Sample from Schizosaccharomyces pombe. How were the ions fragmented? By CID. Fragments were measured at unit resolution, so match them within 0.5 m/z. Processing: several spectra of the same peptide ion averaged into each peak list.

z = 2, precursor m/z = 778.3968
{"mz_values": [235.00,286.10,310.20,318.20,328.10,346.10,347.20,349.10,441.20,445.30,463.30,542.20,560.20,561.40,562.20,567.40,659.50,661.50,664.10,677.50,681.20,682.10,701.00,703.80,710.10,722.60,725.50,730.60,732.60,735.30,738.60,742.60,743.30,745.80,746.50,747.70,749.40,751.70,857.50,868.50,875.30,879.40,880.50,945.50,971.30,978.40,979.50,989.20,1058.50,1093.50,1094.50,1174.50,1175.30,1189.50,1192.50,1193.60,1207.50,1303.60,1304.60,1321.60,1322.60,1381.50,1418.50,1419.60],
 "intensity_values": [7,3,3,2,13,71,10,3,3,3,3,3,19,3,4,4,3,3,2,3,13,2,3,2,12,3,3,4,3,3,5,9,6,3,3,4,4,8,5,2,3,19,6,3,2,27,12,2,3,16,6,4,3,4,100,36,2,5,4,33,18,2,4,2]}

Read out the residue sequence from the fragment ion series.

Neutral mass 1554.779 Da (precursor m/z 778.3968, 2+).

From a start of water plus a proton (19.018), the y ions read from the C-terminal end:
y(n) 349.10: +330.08 = a gap, not read here
y(n) 681.20: +332.10 = a gap, not read here
y(n) 879.40: +198.20 = a mass that would fit P + T, or V + V
y(n) 978.40: +99.00 = V
y(n) 1093.50: +115.10 = D
y(n) 1192.50: +99.00 = V
y(n) 1321.60: +129.10 = E
Intact peptide (MH+) less the final y ion: 234.19 = a gap, not read here

b ions: N-terminus first, starting mass one proton (1.007):
b(n) 235.00: +233.99 = a gap, not read here
b(n) 875.30: +640.30 = a gap, not read here
b(n) 1207.50: +332.20 = a gap, not read here
b(n) 1381.50: +174.00 = a mass that would fit A + C, or S + S
Delta mass, final b ion to full peptide (MH+ minus water): 156.28 = R

Reading, N- to C-terminus: {233.99}EVDV{198.20}{332.20}{174.00}R (unresolved stretches are given as masses).

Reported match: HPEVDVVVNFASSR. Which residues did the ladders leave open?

HP accounts for the 233.99 gap (calc. 234.112).
VV accounts for the 198.20 gap (calc. 198.137).
NFA accounts for the 332.20 gap (calc. 332.148).
SS accounts for the 174.00 gap (calc. 174.064).
The peptide's calculated mass is 1554.779 Da.

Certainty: 0.99
Peak assignments:
349.10: y3
681.20: y6
879.40: y8
978.40: y9
1093.50: y10
1192.50: y11
1321.60: y12
710.10: y13(2+)
235.00: b2
875.30: b8
1207.50: b11
1381.50: b13
1174.50: y11-H2O
1303.60: y12-H2O
346.10: b3-H2O
560.20: b5-H2O
857.50: b8-H2O
1189.50: b11-H2O
682.10: y6 13C
880.50: y8 13C
979.50: y9 13C
1094.50: y10 13C
1175.30: y11-H2O 13C
1193.60: y11 13C
1322.60: y12 13C